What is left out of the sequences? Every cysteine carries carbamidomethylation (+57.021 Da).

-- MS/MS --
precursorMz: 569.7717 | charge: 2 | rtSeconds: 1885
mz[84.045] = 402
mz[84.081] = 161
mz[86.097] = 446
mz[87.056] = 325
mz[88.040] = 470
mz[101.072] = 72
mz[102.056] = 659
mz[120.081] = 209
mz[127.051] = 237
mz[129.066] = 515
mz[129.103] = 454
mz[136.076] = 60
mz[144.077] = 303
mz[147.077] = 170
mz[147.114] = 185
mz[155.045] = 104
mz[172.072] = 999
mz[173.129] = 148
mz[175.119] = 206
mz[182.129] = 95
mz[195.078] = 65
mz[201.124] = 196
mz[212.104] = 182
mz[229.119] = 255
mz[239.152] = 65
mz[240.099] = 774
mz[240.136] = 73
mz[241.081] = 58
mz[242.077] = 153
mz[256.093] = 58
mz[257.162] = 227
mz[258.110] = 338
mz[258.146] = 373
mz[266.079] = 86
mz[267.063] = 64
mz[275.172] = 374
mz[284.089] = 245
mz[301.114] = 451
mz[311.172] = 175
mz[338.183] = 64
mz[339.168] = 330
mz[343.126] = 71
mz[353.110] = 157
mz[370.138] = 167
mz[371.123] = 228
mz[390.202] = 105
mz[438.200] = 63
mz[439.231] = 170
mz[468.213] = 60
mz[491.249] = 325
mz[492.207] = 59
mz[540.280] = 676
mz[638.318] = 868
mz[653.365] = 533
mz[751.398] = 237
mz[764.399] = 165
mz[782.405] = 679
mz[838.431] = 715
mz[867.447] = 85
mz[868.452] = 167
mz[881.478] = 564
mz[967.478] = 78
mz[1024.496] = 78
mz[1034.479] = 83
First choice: NGESIFTDQK
Match probability: 0.99
Lower-ranked matches: none
PTMs: none
Matched intensity: 54%
Bonds covered: 9 of 9
Precursor neutral mass: 1137.529 Da
Stretches of unproven order: none
Fragment ions:
m/z 147.114: y(1)
m/z 275.172: y(2)
m/z 390.202: y(3)
m/z 491.249: y(4)
m/z 638.318: y(5)
m/z 751.398: y(6)
m/z 838.431: y(7)
m/z 967.478: y(8)
m/z 1024.496: y(9)
m/z 172.072: b(2)
m/z 301.114: b(3)
m/z 129.103: y(1)-H2O
m/z 257.162: y(2)-H2O
m/z 258.146: y(2)-NH3
m/z 155.045: b(2)-NH3
m/z 284.089: b(3)-NH3
m/z 370.138: b(4)-H2O
m/z 371.123: b(4)-NH3
m/z 87.056: a(1)
m/z 144.077: a(2)
m/z 492.207: FTDQ internal
m/z 84.045: imm E-H2O
m/z 84.081: imm K-NH3
m/z 86.097: imm L/I
m/z 88.040: imm D
m/z 101.072: imm Q
m/z 102.056: imm E
m/z 120.081: imm F

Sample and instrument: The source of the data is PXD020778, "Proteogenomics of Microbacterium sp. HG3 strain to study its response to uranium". Sample: Microbacterium sp. Recorded for this sample: strain: HG3. Peptides were generated by digestion with trypsin. The instrument used was Q Exactive HF.